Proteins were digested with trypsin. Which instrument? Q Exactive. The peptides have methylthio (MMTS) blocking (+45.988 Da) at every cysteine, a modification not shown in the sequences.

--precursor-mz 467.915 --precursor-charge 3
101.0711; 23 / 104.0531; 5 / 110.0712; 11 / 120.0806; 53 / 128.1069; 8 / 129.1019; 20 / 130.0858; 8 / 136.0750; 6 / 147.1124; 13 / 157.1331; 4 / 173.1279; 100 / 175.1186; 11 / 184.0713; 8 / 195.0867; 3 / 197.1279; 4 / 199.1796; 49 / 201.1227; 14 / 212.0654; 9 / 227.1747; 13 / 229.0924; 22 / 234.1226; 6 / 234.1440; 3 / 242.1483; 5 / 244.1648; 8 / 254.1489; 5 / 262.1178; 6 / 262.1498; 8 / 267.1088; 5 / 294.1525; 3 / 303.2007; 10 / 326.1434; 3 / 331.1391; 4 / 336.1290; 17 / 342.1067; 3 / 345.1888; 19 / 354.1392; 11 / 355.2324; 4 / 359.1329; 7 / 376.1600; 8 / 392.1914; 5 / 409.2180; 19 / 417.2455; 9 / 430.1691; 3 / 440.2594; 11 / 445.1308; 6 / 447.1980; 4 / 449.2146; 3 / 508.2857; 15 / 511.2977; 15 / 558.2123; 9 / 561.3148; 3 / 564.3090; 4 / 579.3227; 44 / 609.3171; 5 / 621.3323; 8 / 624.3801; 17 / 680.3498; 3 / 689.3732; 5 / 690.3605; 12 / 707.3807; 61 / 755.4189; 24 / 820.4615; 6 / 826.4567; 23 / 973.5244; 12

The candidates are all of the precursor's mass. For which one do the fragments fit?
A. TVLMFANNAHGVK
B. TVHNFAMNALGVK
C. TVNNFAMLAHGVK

Which one? C, TVNNFAMLAHGVK.

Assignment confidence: 99%
Peak annotations: a2 173.13 | imm F 120.08 | y7 755.42 | y8 826.46 | y1-H2O 129.10 | y6 624.38 | y5 511.30 | b2 201.12 | y1 147.11 | y9 973.52 | imm H 110.07 | y4 440.26 | y3 303.20 | int(NNF) 376.16 | y1-NH3 130.09 | imm M 104.05 | int(NNFA) 447.20 | int(HGV) 294.15